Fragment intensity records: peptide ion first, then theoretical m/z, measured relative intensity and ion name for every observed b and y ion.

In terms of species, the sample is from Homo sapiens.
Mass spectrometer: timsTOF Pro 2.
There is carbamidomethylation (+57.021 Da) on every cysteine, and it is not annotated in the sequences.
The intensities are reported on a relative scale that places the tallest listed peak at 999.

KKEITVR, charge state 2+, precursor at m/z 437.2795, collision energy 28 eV
mz: 375.235 h: 135 ann: y_3
mz: 386.240 h: 42 ann: b_3
mz: 488.319 h: 195 ann: y_4
mz: 499.324 h: 18 ann: b_4
mz: 617.362 h: 999 ann: y_5
mz: 699.440 h: 78 ann: b_6
mz: 745.457 h: 322 ann: y_6

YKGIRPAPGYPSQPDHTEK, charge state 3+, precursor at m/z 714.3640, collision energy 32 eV
mz: 470.772 h: 315 ann: b_9++
mz: 514.262 h: 456 ann: y_4
mz: 519.746 h: 999 ann: y_9++
mz: 552.303 h: 315 ann: b_10++
mz: 600.830 h: 631 ann: b_11++
mz: 629.289 h: 219 ann: y_5
mz: 708.375 h: 333 ann: b_13++
mz: 726.342 h: 473 ann: y_6
mz: 786.462 h: 350 ann: b_7
mz: 1103.600 h: 263 ann: b_10

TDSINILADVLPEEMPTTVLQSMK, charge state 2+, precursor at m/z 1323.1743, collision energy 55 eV
mz: 606.328 h: 471 ann: y_5
mz: 644.325 h: 490 ann: b_6
mz: 806.444 h: 547 ann: y_7
mz: 828.446 h: 245 ann: b_8
mz: 943.473 h: 792 ann: b_9
mz: 1004.544 h: 189 ann: y_9
mz: 1042.542 h: 377 ann: b_10
mz: 1135.585 h: 189 ann: y_10
mz: 1155.626 h: 584 ann: b_11
mz: 1490.723 h: 245 ann: y_13
mz: 1603.807 h: 999 ann: y_14